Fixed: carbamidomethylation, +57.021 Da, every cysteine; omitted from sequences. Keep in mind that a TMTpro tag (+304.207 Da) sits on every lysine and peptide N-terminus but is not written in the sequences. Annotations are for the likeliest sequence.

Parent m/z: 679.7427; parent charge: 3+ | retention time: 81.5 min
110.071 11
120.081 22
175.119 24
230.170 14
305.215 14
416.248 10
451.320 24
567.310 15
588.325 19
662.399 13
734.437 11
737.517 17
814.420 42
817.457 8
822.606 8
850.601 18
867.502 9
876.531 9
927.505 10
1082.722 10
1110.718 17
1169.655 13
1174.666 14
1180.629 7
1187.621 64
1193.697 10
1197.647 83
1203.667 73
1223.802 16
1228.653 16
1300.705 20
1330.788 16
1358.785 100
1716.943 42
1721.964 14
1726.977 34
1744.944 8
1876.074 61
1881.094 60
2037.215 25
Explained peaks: 1187.621 -> y10, 814.420 -> y7, 2037.215 -> prec, 175.119 -> y1, 1300.705 -> y11, 588.325 -> y5, 850.601 -> b2, 737.517 -> b1, 1110.718 -> b4, 1223.802 -> b5, 305.215 -> whole tag, 1082.722 -> a4, 927.505 -> y8, 822.606 -> a2
Peptide candidates:
1. KLPYLPELGWGR, 99%
Modifications: only the fixed ones; Elemental formula: C85[13C]14H155N19[15N]4O22; Mass error: -0.3 ppm; Share of listed intensity explained: 30%; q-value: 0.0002; From protein: Chloride channel protein 2 (Clcn2, P35525); Protein positions: 567-578; Organism: Rattus norvegicus; Order not shown by the fragments: P3-Y4, P6-E7, L8-G11

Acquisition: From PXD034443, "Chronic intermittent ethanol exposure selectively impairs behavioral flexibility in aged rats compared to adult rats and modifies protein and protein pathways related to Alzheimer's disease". The specimen is from Rattus norvegicus. Protein digestion was performed with trypsin. Instrument | Q Exactive HF.